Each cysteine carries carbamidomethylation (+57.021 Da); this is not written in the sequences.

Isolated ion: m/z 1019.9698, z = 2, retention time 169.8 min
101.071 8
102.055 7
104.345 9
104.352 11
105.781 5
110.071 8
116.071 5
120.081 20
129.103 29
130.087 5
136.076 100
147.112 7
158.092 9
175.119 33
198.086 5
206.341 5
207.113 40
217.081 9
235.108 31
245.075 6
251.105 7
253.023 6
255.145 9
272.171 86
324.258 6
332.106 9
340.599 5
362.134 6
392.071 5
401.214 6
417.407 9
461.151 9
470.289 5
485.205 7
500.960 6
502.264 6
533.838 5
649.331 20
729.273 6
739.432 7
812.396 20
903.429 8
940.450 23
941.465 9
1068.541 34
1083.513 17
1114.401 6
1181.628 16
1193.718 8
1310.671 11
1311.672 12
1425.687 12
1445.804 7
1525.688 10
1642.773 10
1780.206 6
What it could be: {"YAYSEDEIKQYFTEPR": 0.99}
Mods: none
Calculated mass: 2037.9320 Da
Mass error: -3.4 ppm
Intensity explained: 71%
Protein: oligopeptidase A (L490_2331, A0ABR4RG06)
Location: 346-361
Observed mass: 2037.925 Da
Peak annotations: [(175.119, "y1"), (272.171, "y2"), (401.214, "y3"), (502.264, "y4"), (649.331, "y5"), (812.396, "y6"), (940.450, "y7"), (1068.541, "y8"), (1181.628, "y9"), (1310.671, "y10"), (1425.687, "y11"), (235.108, "b2"), (485.205, "b4"), (729.273, "b6"), (158.092, "y1-NH3"), (255.145, "y2-NH3"), (207.113, "a2"), (217.081, "int. SE"), (245.075, "int. ED"), (251.105, "int. YS"), (332.106, "int. SED"), (461.151, "int. SEDE"), (101.071, "imm Q"), (102.055, "imm E"), (120.081, "imm F"), (136.076, "imm Y"), (1311.672, "y10 iso1")]

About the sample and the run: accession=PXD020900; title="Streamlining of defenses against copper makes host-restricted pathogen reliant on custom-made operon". Sample: Bordetella bronchiseptica. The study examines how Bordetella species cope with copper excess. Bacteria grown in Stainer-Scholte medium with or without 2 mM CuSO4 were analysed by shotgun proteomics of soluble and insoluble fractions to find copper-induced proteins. The digesting enzyme was trypsin. Instrument of acquisition: Q Exactive.